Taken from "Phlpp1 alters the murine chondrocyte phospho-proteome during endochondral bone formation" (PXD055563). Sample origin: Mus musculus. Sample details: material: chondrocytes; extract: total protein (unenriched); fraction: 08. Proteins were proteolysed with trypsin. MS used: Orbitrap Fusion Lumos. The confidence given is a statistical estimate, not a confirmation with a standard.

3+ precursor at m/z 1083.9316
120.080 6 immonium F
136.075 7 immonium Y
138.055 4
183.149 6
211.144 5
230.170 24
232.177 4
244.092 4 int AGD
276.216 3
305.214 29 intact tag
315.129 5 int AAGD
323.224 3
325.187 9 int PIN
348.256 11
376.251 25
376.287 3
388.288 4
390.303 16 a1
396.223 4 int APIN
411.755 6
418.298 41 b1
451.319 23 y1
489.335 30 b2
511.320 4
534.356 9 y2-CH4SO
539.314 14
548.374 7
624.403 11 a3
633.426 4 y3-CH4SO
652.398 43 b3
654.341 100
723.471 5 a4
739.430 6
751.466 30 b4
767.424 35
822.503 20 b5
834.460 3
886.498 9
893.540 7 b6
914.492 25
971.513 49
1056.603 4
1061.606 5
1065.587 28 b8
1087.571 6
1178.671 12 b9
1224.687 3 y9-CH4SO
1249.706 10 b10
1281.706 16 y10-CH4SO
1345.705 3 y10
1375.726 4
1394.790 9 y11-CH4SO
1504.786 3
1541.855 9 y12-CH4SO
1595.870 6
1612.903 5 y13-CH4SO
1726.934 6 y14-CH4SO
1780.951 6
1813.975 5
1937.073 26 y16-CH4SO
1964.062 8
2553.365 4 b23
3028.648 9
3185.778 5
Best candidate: (tmtpro)-LAYVAAGDLAPINAFIGGLAAQEVM(ox)K(tmtpro) plus a sodium ion in place of a proton (+21.982 Da), site not determined
Match confidence: 0.40
Close rivals: none close